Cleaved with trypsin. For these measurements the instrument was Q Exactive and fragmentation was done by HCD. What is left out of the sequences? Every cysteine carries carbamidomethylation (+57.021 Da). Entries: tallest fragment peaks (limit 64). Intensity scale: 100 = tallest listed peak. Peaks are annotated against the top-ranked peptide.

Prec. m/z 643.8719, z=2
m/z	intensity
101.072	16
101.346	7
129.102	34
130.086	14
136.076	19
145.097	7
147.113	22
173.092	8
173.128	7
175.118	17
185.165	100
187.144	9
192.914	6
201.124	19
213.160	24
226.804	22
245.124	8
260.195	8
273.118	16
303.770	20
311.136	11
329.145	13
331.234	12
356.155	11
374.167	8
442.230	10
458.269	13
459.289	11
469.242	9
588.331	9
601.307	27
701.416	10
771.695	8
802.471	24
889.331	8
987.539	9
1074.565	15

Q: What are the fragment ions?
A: 147.113 y1+ +K | 260.195 y2+ +I | 331.234 y3+ +A | 459.289 y4+ +Q | 588.331 y5+ +E | 701.416 y6+ +I | 802.471 y7+ +T | 987.539 y9+ +GQ | 1074.565 y10+ +S | 213.160 b2+ +VL | 129.102 y1-H2O+ | 130.086 y1-NH3+ | 185.165 a2+ | 173.128 internal LS-CO | 201.124 internal LS | 273.118 internal SGQ | 311.136 internal EQA-H2O | 329.145 internal EQA | 374.167 internal SGQT | 442.230 internal IEQA | 101.072 imm(Q)

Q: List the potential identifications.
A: VLSGQTIEQAIK, 0.99

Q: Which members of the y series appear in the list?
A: y1, y2, y3, y4, y5, y6, y7, y9 and y10.

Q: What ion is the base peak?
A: The peak at m/z 185.165 is the ion a2+, which here means the first 2 residues (VL), charge 1+, minus CO.

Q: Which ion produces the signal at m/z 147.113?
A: The peak at m/z 147.113 is y1+: the last residue (K), charge 1+.

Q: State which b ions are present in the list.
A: b2.